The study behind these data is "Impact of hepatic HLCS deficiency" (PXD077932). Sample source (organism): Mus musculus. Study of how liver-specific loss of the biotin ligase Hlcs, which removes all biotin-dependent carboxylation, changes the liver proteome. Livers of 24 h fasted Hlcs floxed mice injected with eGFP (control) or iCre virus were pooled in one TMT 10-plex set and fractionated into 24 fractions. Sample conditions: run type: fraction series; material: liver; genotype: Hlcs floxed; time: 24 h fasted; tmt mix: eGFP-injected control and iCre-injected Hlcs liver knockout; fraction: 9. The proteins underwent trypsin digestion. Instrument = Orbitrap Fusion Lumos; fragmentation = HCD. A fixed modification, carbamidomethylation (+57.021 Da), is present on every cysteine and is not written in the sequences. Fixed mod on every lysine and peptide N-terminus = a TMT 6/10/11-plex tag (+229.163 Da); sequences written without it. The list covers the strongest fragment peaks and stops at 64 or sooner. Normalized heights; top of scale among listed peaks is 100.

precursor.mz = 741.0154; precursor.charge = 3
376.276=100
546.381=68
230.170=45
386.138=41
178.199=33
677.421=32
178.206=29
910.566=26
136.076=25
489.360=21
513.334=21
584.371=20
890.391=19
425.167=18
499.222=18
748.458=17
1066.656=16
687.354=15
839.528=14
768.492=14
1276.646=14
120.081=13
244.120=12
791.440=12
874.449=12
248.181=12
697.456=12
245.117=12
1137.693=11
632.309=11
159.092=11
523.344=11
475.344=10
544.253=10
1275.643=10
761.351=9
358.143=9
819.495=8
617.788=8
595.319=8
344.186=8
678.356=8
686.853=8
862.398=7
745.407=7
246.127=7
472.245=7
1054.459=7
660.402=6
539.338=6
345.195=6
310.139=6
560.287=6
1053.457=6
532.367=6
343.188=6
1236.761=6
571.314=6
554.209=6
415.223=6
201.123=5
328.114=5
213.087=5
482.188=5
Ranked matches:
- WLSEECM[Oxidation]NAIM[Oxidation]SFVSR (0.60)
Explained peaks: 595.319 y_5, 745.407 b_4, 874.449 b_5, 678.356 y_6-CH4SO, 791.440 y_7-CH4SO, 120.081 Imm-F, 159.092 Imm-W, 230.170 intact tag